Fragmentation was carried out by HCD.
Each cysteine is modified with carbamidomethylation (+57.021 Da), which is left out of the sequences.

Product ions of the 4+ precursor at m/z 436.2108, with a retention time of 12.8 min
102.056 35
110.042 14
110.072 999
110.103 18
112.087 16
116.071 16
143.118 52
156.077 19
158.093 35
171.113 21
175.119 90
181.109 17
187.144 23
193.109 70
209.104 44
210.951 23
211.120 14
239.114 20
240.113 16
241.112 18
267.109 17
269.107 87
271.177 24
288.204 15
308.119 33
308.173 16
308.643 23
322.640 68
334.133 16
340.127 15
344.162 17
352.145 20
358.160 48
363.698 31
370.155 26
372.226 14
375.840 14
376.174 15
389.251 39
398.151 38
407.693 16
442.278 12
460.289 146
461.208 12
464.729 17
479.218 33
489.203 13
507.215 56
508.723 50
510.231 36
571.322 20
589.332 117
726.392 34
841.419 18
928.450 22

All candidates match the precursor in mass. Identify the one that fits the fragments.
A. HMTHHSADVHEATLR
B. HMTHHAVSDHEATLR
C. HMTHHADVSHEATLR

Candidate B. The counts of b and y ions that match are 12 for A, 17 for B and 13 for C.

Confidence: very strong, 99%
Marked peaks: imm. E at 102.056; imm. H at 110.072; imm. R-NH3 at 112.087; int. AV-CO at 143.118; y1-NH3 at 158.093; int. AV at 171.113; y1 at 175.119; int. HA-CO at 181.109; int. HA at 209.104; int. TH-CO at 211.120; int. TH at 239.114; a2 at 241.112; int. HE at 267.109; b2 at 269.107; y2-NH3 at 271.177; y2 at 288.204; int. HAV at 308.173; b5^2 at 322.640; int. SDH at 340.127; b3-H2O at 352.145; b6^2 at 358.160; y6^2 at 363.698; b3 at 370.155; y3-NH3 at 372.226; int. THH at 376.174; y3 at 389.251; b7^2 at 407.693; y4-H2O at 442.278; y4 at 460.289; y8^2 at 464.729; a4 at 479.218; b4-H2O at 489.203; b4 at 507.215; b9^2 at 508.723; y5-H2O at 571.322; y5 at 589.332; y6 at 726.392; y7 at 841.419; y8 at 928.450